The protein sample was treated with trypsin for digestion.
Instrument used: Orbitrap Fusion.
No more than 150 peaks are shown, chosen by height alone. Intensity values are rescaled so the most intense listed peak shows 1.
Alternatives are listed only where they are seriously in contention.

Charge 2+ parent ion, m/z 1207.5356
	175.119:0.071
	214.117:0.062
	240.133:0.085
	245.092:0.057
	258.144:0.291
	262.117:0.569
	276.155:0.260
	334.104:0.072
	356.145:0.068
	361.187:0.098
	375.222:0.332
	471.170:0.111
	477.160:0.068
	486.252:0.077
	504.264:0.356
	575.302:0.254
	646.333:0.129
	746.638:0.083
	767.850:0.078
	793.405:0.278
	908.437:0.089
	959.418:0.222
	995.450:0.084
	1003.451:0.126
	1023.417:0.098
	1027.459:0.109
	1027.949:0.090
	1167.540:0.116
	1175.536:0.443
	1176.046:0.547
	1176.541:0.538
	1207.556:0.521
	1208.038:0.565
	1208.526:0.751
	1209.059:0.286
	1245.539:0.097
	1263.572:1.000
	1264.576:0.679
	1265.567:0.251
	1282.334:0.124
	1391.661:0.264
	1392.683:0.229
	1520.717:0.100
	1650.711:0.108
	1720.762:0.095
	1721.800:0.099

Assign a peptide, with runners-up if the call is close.
FNVGEM[Oxidation]AEEKPEEDFAAEVEK
Confidence in the match: secure, 99%

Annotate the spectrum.
1263.572: y11, 1264.576: y11+i, 262.117: b2, 1176.046: precursor-CH4SO²⁺+i, 1176.541: precursor-CH4SO²⁺+2i, 1175.536: precursor-CH4SO²⁺, 504.264: y4, 375.222: y3, 258.144: y2-H2O, 793.405: y7, 1391.661: y12, 276.155: y2, 575.302: y5, 646.333: y6, 471.170: internal-PEED, 1027.459: y18²⁺, 1520.717: y13, 1023.417: b9, 361.187: b3, 1245.539: y11-H2O, 1720.762: y15, 908.437: y8, 995.450: y18-CH4SO²⁺, 486.252: y4-H2O, 334.104: internal-GEM[Oxidation], 356.145: internal-PEE, 477.160: internal-EM[Oxidation]AE, 214.117: internal-NV, 245.092: b2-NH3